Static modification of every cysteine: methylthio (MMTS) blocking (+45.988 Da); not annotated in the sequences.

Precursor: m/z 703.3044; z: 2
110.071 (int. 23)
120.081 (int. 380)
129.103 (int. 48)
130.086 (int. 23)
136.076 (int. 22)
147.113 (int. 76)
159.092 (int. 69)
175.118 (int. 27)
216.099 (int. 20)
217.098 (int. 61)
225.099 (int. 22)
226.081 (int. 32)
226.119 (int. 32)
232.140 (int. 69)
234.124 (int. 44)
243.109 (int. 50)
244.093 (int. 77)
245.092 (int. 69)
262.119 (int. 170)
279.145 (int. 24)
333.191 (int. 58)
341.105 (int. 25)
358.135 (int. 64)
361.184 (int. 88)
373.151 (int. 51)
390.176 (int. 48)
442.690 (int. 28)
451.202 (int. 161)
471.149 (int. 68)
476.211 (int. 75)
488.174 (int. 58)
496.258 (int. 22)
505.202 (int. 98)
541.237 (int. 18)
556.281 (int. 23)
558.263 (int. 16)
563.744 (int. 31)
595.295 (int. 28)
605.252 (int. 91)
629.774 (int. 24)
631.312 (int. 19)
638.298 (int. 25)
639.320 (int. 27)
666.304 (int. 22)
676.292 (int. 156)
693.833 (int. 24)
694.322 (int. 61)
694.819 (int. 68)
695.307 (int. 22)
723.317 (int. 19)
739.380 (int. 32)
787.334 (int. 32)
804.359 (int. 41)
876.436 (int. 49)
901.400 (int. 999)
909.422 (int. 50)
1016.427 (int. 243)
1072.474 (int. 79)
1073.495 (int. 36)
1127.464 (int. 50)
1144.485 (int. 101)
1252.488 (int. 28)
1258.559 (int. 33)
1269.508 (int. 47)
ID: FNQDPQAEDEGR (99%)
Molecular formula: C57H84N18O24
Calculated monoisotopic mass: 1404.5906 Da
Cleavages seen: 11 of 11
Taxon: Rattus norvegicus
Measured neutral mass: 1404.594 Da
Ions assigned: y1 = 175.118 | y2 = 232.140 | y3 = 361.184 | y4 = 476.211 | y5 = 605.252 | y6 = 676.292 | y7 = 804.359 | y8 = 901.400 | y8^2 = 451.202 | y9 = 1016.427 | y10 = 1144.485 | y11^2 = 629.774 | b2 = 262.119 | b3 = 390.176 | b4 = 505.202 | y7-NH3 = 787.334 | y8-NH3^2 = 442.690 | y10-NH3 = 1127.464 | y10-H2O^2 = 563.744 | b2-NH3 = 245.092 | b3-NH3 = 373.151 | b4-NH3 = 488.174 | a2 = 234.124 | int QD-CO = 216.099 | int PQ = 226.119 | int NQ = 243.109 | int QD = 244.093 | int NQD = 358.135 | immonium F = 120.081

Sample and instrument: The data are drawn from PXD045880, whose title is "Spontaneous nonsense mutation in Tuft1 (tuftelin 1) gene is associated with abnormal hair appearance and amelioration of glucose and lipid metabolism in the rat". The material is from Rattus norvegicus. Experimental condition: strain: BXH6 recombinant inbred; material: liver; genotype: Tuft1 nonsense mutant. The enzyme used for digestion was trypsin. Fragmentation was carried out by HCD, with Orbitrap Exploris 480 as the instrument.